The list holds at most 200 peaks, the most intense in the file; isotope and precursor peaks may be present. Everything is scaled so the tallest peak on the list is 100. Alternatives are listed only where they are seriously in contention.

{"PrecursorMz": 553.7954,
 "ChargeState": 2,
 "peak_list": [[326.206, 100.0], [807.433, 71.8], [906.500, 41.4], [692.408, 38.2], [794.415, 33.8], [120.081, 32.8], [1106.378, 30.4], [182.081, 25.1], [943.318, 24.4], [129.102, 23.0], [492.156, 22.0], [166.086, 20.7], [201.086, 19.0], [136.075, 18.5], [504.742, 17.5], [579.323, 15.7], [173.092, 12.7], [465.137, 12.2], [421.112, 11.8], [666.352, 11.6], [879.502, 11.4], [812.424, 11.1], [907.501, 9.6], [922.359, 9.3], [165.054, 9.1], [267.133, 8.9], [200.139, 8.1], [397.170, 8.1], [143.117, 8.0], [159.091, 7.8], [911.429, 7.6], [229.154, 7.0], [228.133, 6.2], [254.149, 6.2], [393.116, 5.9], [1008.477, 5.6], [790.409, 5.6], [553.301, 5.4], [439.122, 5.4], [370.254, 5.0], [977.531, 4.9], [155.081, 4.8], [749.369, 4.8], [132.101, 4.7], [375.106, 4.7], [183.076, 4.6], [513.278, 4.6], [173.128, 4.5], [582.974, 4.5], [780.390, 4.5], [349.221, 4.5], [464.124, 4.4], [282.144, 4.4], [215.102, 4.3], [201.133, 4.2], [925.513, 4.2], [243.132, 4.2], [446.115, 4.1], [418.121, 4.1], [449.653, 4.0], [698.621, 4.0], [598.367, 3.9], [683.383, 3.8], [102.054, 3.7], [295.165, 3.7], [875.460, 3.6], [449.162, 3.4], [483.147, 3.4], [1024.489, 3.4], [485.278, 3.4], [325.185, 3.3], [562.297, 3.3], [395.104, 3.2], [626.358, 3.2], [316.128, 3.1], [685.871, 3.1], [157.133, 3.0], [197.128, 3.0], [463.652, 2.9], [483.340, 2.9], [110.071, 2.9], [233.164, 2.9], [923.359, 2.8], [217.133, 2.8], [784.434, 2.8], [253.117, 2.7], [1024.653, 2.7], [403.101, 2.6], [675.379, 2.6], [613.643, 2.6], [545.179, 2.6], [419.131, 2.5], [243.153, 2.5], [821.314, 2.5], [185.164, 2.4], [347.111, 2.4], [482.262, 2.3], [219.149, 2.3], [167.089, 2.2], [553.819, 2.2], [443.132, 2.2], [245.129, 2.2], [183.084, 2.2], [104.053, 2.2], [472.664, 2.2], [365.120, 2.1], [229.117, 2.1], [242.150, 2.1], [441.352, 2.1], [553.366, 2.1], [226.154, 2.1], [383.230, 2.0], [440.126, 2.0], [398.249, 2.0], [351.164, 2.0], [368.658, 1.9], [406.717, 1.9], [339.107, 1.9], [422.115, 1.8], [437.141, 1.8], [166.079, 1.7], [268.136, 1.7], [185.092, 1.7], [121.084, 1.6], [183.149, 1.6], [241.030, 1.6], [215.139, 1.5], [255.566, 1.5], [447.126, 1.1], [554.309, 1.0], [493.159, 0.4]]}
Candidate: EAVDIRQIY
Est. probability: 0.99
Mods: none; Elemental formula: C49H79N13O16; Intensity explained: 37%; Bonds covered: 7 of 8; Stretches of unproven order: R6-Q7
Labelled peaks: 102.054 -> a1, 136.075 -> immonium Y, 173.092 -> a2, 182.081 -> y1, 183.076 -> b2-H2O, 183.084 -> y1 M+1, 201.086 -> b2, 282.144 -> b3-H2O, 295.165 -> y2, 397.170 -> b4-H2O, 398.249 -> internal-IRQ, 406.717 -> b7^2, 513.278 -> internal-DIRQ, 562.297 -> y4-NH3, 579.323 -> y4, 666.352 -> b6-H2O, 675.379 -> y5-NH3, 692.408 -> y5, 784.434 -> a7, 790.409 -> y6-NH3, 794.415 -> b7-H2O, 807.433 -> y6, 812.424 -> b7, 906.500 -> y7, 907.501 -> y7 M+1, 925.513 -> b8, 977.531 -> y8

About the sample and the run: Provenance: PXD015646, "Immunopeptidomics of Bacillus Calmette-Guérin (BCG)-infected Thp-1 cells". The sample: organism: Homo sapiens infected with Mycobacterium bovis BCG; strain: THP-1; material: macrophage-like cells (PMA-differentiated); treatment: infection with BCG-GFP; extract: HLA class I-bound peptides (W6/32 immunoprecipitation); fraction: pooled odd HPLC fractions. No protease step here; the peptides were measured undigested. MS instrument: Orbitrap Fusion Lumos.